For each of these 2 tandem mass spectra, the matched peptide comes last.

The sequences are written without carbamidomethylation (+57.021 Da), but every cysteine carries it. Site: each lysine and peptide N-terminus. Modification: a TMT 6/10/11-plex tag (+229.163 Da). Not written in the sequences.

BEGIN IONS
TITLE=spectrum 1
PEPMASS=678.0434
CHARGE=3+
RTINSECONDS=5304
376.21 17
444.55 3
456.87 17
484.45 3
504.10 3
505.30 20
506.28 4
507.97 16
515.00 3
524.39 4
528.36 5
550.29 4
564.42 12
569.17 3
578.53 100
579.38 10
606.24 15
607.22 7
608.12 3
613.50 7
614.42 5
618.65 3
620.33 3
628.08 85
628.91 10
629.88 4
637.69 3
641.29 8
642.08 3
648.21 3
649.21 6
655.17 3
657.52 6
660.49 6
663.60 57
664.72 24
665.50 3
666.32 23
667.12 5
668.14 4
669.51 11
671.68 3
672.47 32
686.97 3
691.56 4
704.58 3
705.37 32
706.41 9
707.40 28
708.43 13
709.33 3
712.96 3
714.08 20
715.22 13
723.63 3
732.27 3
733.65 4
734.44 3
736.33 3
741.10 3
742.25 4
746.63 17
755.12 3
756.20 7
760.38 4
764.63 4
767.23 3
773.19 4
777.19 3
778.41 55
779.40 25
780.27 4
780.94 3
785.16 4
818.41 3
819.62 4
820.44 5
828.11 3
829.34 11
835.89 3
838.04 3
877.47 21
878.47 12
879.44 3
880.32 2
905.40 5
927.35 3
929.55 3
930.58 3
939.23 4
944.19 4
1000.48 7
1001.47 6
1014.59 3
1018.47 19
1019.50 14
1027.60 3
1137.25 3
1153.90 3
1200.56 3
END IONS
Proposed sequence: CISDLSLHVATTEK
Conf.: almost certain
Bonds covered: 10 of 13
Neutral mass: 2031.108 Da
Fragment assignments: b8(2+) at 578.53, b9(2+) at 628.08, b10(2+) at 663.60, y5 at 778.41, b4 at 705.37, y4 at 707.40, y5 M+1 at 779.40, y6 at 877.47, y2 at 505.30, b11(2+) at 714.08, b7 at 1018.47, y1 at 376.21, y7(2+) at 507.97, y3 at 606.24, b7 M+1 at 1019.50, y4 M+1 at 708.43, y8(2+) at 564.42, y6 M+1 at 878.47, b13(2+) at 829.34, b4 M+1 at 706.41, y3 M+1 at 607.22, b6 at 905.40, y5-H2O at 760.38, y2 M+1 at 506.28, b5 at 818.41, y7 at 1014.59

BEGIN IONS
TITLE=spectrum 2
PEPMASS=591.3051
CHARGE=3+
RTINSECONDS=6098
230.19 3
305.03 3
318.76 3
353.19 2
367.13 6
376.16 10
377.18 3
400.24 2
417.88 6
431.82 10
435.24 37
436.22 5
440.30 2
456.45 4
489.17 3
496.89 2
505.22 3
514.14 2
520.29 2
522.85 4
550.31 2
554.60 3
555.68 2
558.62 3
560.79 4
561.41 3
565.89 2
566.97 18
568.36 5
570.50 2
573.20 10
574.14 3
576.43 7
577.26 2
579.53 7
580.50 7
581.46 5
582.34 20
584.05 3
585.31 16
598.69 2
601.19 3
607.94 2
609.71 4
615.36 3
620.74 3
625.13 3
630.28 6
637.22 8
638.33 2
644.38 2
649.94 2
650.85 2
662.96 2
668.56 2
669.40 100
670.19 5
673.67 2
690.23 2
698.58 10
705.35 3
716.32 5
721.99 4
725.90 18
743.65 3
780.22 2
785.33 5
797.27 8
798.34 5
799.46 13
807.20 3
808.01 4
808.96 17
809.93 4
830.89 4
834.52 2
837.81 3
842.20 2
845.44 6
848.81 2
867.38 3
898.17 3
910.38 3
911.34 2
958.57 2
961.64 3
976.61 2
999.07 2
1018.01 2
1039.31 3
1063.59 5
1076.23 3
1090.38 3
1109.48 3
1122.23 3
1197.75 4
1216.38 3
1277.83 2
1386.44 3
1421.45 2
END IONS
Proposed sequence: ARFEELCSDLFR
Conf.: almost certain
Bonds covered: 8 of 11
Neutral mass: 1770.893 Da
Fragment assignments: b9(2+) at 669.40, y3 at 435.24, b10(2+) at 725.90, b11(2+) at 799.46, b5(2+) at 431.82, y5 at 637.22, y6 at 797.27, y3 M+1 at 436.22, y6 M+1 at 798.34, y8 at 1039.31, y7 at 910.38, y5 M+1 at 638.33, y4 at 550.31

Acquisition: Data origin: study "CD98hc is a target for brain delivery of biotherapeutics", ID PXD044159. The material is from Homo sapiens. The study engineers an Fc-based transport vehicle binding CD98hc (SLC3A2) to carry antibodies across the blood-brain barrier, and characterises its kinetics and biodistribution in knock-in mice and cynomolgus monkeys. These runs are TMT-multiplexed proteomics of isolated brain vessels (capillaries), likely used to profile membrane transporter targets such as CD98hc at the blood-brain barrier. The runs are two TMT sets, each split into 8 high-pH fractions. Proteins were digested with trypsin. Instrument used: Orbitrap Fusion. Fragmentation used: CID. Fragments were measured at unit resolution, so match them within 0.5 m/z.